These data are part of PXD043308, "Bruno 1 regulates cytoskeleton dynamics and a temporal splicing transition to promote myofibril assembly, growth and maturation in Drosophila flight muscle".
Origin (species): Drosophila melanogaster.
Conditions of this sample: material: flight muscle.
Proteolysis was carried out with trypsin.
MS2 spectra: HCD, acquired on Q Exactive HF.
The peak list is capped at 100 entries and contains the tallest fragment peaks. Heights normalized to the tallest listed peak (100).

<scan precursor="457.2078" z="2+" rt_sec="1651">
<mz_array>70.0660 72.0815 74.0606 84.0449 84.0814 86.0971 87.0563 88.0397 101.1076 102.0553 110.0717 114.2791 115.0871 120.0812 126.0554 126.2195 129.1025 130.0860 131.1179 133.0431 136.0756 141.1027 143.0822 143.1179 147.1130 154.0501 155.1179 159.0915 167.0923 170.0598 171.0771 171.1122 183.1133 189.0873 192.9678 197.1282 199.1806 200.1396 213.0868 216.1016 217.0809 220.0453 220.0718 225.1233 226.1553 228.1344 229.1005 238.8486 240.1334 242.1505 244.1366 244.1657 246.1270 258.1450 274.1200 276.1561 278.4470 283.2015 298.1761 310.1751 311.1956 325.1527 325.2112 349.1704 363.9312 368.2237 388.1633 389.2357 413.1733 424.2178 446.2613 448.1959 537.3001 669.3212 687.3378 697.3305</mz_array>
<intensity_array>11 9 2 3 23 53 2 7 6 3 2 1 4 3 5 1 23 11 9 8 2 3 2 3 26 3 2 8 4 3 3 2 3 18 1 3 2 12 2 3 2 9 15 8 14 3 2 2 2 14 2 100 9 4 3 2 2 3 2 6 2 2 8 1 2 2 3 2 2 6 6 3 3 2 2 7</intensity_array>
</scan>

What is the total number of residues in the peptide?
Number of residues: 7.

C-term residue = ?
K = lysine.

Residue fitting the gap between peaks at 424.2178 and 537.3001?
It works out to 113.0823, which fits leucine or isoleucine (L/I) (residue mass 113.0841).

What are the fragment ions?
{"147.1130": "y1", "310.1751": "y2", "424.2178": "y3", "537.3001": "y4", "697.3305": "y5", "349.1704": "y5(2+)", "217.0809": "b2", "129.1025": "y1-H2O", "130.0860": "y1-NH3", "189.0873": "a2", "448.1959": "parent-H2O(2+)", "388.1633": "int. C(cam)LN", "84.0449": "Imm-E-H2O", "84.0814": "Imm-K-NH3", "86.0971": "Imm-L/I", "87.0563": "Imm-N", "101.1076": "Imm-K", "102.0553": "Imm-E", "133.0431": "Imm-C(cam)", "136.0756": "Imm-Y"}

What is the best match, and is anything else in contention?
SEC(cam)LNYK
Confidence: 99%

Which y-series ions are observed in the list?
y1, y2, y3, y4 and y5.

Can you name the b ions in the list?
b2.

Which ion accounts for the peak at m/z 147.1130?
That peak, m/z 147.1130, is y1: the last residue (K), charge 1+.